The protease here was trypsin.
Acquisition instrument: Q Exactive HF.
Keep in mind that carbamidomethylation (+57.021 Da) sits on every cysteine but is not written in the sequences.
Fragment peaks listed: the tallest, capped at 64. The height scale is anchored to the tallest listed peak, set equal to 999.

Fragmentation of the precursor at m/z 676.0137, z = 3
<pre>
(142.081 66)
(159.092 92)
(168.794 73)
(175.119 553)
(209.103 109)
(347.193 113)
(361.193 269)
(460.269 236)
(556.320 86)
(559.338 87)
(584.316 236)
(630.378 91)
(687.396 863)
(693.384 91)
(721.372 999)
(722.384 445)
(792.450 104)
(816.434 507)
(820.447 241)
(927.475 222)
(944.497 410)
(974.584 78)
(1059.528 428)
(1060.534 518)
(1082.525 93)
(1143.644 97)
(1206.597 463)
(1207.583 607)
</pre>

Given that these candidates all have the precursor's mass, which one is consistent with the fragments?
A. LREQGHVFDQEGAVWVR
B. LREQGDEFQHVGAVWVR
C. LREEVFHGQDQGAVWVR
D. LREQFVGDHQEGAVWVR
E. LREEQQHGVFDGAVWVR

Option A: LREQGHVFDQEGAVWVR. The b and y ions that match come to 13 for A, 6 for B, 5 for C, 8 for D and 5 for E.

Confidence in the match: very strong, 99%
Fragment matches: {"721.37": "b6", "687.40": "y6", "175.12": "y1", "1060.53": "y9 M+1", "816.43": "y7", "1206.60": "y10", "1059.53": "y9", "944.50": "y8", "361.19": "b6^2", "820.45": "b7", "460.27": "y3", "584.32": "b5", "927.48": "y8-NH3", "792.45": "a7", "159.09": "immonium W", "693.38": "a6", "630.38": "y5", "559.34": "y4", "556.32": "a5"}